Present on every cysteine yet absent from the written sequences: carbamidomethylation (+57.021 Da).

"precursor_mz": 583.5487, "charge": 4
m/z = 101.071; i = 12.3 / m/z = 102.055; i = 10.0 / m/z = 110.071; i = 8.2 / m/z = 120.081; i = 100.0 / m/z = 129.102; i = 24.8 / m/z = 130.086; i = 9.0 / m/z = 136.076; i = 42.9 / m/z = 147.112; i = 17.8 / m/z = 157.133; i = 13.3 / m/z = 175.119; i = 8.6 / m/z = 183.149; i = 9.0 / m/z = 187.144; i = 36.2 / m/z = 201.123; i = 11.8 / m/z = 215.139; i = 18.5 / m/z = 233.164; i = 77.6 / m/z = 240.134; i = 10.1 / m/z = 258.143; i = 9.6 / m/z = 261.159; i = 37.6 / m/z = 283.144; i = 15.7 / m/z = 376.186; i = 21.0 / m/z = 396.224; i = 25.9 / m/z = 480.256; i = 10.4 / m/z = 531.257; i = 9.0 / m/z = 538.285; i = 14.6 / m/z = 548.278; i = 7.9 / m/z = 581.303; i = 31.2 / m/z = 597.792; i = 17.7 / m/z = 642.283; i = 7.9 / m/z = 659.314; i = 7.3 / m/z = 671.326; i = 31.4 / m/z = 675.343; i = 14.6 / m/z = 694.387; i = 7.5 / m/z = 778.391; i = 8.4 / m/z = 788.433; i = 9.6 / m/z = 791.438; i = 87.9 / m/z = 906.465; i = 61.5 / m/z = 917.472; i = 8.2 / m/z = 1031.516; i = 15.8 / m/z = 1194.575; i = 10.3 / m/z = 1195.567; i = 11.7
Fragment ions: 101.07 imm Q | 102.06 a1 | 110.07 imm H | 120.08 imm F | 129.10 y1-H2O | 130.09 y1-NH3 | 136.08 imm Y | 147.11 y1 | 240.13 b2-H2O | 258.14 b2 | 531.26 b4-H2O | 538.29 y4 | 548.28 internal KYQQ | 597.79 y9²⁺ | 659.31 b5-H2O | 671.33 y10²⁺ | 675.34 y5 | 778.39 y12²⁺ | 788.43 y6 | 917.47 y7 | 1031.52 y8 | 1194.58 y9 | 1195.57 y9 isotope
Candidate: EKYQQVTLFYNELHYVEK
Certainty: 99%
Lower-ranked matches: nothing close
Modifications: none | Molecular formula: C109H159N25O32 | Calculated mass: 2330.1583 Da | Error: +3.2 ppm | Intensity explained: 46% | Bonds covered: 10 of 17 | Precursor neutral mass: 2330.166 Da | Stretches of unproven order: E1-K2, Y3-V6, T7-L8, Y15-E17

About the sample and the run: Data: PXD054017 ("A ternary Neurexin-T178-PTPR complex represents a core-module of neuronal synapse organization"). The study's record names Mus musculus and Rattus norvegicus. Conditions of this sample: material: brain membrane fraction; treatment: none (input membranes); method: Q Exactive HF-X, HCD top25. Enzyme used for proteolysis: trypsin. Fragmentation was carried out by HCD.